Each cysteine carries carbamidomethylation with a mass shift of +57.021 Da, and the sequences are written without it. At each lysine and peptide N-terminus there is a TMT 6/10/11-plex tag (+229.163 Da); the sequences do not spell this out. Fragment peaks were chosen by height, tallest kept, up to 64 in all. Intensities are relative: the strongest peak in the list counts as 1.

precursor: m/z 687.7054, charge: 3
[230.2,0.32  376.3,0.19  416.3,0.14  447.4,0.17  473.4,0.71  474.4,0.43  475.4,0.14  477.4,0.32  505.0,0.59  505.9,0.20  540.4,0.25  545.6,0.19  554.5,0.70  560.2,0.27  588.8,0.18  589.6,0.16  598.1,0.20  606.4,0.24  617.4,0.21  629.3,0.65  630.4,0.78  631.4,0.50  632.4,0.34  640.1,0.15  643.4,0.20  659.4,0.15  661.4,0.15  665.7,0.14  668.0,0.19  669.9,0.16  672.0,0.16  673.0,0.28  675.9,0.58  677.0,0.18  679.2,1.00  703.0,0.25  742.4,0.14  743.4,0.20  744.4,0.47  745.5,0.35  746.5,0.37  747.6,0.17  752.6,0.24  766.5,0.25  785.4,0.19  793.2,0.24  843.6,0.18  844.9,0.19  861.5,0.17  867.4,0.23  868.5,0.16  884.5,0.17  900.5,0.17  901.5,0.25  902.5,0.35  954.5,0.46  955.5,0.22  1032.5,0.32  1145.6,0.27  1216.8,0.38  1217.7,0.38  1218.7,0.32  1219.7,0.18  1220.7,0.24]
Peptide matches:
#1 AIHTLQDVSTCETK - 99%
Modified residues: only the fixed ones
Monoisotopic mass: 2060.0978 Da
Error: -1.7 ppm
Protein: Protein TASOR 2 (TASOR2, Q5VWN6)
Residues whose order the peaks leave open: A1-Q6
Peak labels: 554.5 is b8++, 505.0 is b7++, 954.5 is y6, 477.4 is y2, 766.5 is y4, 793.2 is b12++, 606.4 is y3, 867.4 is y5, 955.5 is y6 isotope, 598.1 is b9++, 376.3 is y1, 545.6 is b8-H2O++, 843.6 is b13++, 588.8 is b9-H2O++, 447.4 is b6++, 868.5 is y5 isotope

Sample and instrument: The analysed material came from Homo sapiens. The sample was digested using trypsin. Mass spectrometer: Orbitrap Fusion. Fragmentation method: CID. The fragment scans are low resolution (about ±0.5 m/z).